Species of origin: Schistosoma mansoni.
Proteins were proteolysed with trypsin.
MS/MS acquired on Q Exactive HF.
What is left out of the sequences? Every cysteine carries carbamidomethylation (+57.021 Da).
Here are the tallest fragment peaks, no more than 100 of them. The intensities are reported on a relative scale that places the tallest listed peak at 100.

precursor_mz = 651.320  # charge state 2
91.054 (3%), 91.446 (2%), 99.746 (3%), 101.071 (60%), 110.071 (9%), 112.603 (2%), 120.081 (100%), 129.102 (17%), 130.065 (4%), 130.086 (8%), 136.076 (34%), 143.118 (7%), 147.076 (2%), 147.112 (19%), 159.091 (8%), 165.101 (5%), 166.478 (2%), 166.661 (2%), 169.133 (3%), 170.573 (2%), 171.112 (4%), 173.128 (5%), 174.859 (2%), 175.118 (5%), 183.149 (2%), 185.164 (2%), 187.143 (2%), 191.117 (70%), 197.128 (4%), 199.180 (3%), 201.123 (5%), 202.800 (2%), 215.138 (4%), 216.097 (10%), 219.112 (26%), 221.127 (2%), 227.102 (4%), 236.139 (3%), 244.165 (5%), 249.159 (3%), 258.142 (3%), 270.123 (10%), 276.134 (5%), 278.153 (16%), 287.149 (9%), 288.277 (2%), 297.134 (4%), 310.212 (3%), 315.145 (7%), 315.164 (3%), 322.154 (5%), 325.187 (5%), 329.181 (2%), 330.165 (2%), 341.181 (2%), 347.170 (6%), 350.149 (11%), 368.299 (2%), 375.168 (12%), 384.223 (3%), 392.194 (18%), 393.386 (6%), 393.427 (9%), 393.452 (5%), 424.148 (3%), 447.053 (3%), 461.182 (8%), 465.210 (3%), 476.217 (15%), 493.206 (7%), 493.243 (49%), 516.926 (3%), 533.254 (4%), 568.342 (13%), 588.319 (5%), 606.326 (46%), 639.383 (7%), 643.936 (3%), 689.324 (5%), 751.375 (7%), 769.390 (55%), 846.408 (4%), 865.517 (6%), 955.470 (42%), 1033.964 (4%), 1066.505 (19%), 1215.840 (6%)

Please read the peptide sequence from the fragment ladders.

Precursor m/z 651.320 at 2+ works out to 1300.625 Da neutral mass.

y series, C-terminal residue first, counted from water plus a proton (19.018):
y1 147.112: +128.094 = K
y2 278.153: +131.041 = M
y3 392.194: +114.041 = N
y4 493.243: +101.049 = T
y5 606.326: +113.083 = L/I
y6 769.390: +163.064 = Y
y7 955.470: +186.080 = W
MH+ exceeds the last y ion by 346.16, corresponding to an unassigned stretch

b ladder as read from the N-terminus, with a proton (1.007) as the base:
b2 219.112: +218.105 = a gap consistent with A + F
b3 347.170: +128.058 = Q
b4 533.254: +186.084 = W

Reading, N- to C-terminus: <218.105>QWYLTNMK (unresolved stretches are given as masses). I and L are not distinguished.

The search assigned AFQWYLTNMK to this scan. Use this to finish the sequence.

218.105 = AF (calculated 218.106)
Total: 1300.627 Da calculated, 1300.625 Da from the precursor.

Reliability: 0.99
Peaks accounted for: 101.071 (Q immonium); 120.081 (F immonium); 129.102 (y1-H2O); 130.086 (y1-NH3); 136.076 (Y immonium); 147.112 (y1); 159.091 (W immonium); 187.143 (LT-CO internal); 191.117 (a2); 197.128 (LT-H2O internal); 215.138 (LT internal); 216.097 (TN internal); 219.112 (b2); 276.134 (FQ internal); 278.153 (y2); 287.149 (QW-CO internal); 315.145 (QW internal); 322.154 (WY-CO internal); 329.181 (LTN internal); 347.170 (b3); 350.149 (WY internal); 375.168 (y3-NH3); 392.194 (y3); 476.217 (y4-NH3); 493.243 (y4); 533.254 (b4); 588.319 (y5-H2O); 606.326 (y5); 751.375 (y6-H2O); 769.390 (y6); 955.470 (y7); 1066.505 (y8-NH3)